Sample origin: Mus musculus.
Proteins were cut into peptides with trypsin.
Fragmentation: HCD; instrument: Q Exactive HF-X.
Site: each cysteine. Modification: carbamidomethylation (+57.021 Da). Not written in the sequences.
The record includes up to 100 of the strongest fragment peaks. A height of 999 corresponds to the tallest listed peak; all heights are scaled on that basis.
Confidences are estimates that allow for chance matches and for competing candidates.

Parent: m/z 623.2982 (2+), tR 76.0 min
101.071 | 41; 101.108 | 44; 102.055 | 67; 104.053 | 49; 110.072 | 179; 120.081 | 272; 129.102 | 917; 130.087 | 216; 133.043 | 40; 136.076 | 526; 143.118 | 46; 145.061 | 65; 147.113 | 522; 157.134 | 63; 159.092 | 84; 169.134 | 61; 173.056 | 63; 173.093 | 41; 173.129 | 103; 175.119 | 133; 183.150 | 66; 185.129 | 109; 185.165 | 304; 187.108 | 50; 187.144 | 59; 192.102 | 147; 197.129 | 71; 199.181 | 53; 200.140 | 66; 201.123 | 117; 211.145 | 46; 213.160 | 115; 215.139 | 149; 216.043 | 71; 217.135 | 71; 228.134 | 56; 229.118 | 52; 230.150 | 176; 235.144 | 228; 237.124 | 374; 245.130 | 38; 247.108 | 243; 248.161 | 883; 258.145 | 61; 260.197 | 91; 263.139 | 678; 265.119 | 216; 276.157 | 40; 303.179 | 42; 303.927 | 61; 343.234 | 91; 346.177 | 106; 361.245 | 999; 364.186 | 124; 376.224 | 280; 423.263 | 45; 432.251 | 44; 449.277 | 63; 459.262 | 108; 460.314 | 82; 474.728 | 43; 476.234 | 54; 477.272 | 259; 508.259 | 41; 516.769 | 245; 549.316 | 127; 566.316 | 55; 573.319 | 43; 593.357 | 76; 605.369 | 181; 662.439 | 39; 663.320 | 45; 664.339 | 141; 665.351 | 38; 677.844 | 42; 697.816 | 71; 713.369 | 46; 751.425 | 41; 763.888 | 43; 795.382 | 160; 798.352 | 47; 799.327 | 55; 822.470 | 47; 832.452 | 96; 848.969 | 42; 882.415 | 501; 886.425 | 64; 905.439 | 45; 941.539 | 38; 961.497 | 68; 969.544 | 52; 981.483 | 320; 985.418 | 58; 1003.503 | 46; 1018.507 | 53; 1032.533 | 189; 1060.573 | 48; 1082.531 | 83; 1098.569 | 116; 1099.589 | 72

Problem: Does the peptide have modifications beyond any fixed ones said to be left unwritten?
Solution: No, nothing to report.

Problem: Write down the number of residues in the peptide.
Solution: Length: 10 residues.

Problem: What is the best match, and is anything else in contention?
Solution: YTVSMDFVQR (0.99)

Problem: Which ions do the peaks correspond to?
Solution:
- 101.071: Imm-Q
- 104.053: Imm-M
- 120.081: Imm-F
- 136.076: Imm-Y
- 175.119: y1
- 237.124: a2
- 247.108: b2-18
- 265.119: b2
- 303.179: y2
- 346.177: b3-18
- 364.186: b3
- 549.316: y4
- 664.339: y5
- 795.382: y6
- 882.415: y7
- 981.483: y8
- 1082.531: y9

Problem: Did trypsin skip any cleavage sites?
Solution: None.

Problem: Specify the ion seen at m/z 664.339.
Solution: Ion: y5. m/z: 664.339. Corresponds to the last 5 residues (DFVQR), charge 1+.

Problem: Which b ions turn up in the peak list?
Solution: b2 and b3.